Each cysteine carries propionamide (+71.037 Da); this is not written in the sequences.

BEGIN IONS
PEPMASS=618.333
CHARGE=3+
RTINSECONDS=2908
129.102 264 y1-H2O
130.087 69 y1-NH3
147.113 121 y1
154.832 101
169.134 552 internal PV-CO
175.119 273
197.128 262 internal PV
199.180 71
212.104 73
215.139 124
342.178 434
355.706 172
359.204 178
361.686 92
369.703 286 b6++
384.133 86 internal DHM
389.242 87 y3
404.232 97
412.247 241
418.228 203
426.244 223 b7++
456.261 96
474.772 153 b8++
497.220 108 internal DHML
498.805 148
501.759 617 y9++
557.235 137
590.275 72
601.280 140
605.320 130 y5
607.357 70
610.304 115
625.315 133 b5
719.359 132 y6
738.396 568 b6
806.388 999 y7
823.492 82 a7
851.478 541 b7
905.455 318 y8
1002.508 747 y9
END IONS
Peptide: LKDHMLIPVSNSELEK (secure, 99%)
Matched intensity: 70%
Bond coverage: 9 of 15
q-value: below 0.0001
Residues the ladder does not order: L1-M5, S12-E13, L14-E15

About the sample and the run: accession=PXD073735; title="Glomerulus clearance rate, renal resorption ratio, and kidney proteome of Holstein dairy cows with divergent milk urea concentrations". Derived from Bos taurus. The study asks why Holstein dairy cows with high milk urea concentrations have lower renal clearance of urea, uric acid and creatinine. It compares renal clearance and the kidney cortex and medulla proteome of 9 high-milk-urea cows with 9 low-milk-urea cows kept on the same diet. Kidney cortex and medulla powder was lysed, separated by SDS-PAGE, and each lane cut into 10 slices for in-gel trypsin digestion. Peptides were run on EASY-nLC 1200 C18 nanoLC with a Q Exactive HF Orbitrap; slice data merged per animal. Experimental condition: strain: German Holstein; material: kidney cortex and medulla; medium: total mixed ration, 15% crude protein. The digest was prepared with trypsin. Instrument = Q Exactive HF.